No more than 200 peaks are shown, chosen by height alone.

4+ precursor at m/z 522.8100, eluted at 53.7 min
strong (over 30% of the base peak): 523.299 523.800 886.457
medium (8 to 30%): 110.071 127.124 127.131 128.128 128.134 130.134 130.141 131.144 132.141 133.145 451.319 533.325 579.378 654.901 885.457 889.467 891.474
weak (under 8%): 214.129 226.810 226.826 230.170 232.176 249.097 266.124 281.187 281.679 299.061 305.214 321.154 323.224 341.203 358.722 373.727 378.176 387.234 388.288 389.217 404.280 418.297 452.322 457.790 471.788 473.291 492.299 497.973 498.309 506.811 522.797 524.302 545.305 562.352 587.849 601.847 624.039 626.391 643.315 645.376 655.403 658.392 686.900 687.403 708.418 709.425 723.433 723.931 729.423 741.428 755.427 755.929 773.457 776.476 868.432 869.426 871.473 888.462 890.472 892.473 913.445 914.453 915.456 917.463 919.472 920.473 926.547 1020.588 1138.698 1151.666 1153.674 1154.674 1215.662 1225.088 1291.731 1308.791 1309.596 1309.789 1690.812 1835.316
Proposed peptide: [TMTpro]-LDGRPVM[Oxidation]IIGHQK[TMTpro], 0.99
Formula: C80[13C]14H160N22[15N]4O24S
Observed mass: 2087.211 Da
Order taken from the database: G3-R4, P5-V6
Assignments: y1 = 451.319, reporter = 130.134, reporter = 130.141, b2 = 533.325, reporter = 128.128, reporter = 131.144, reporter = 127.124, y2 = 579.378, reporter = 132.141, immonium H = 110.071, reporter = 127.131, reporter = 128.134, reporter = 133.145, b10^2 = 686.900, a3 = 562.352, y3^2 = 358.722, b8^2 = 601.847, parent-CH4SO^4 = 506.811, b7^2 = 545.305, whole tag = 305.214, b4^2 = 373.727, b10^2 iso1 = 687.403, b6^2 = 471.788, y1 iso1 = 452.322, y4 = 773.457, b11^2 = 755.427, b9^2 = 658.392, b4-NH3 = 729.423, y4^2 = 387.234, b11^2 iso1 = 755.929, b1 = 418.297, y2-NH3^2 = 281.679, y10-NH3^2 = 741.428, b10-CH4SO = 1308.791, b10-CH4SO iso1 = 1309.789

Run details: The sample was digested using trypsin. The instrument used was Orbitrap Fusion Lumos.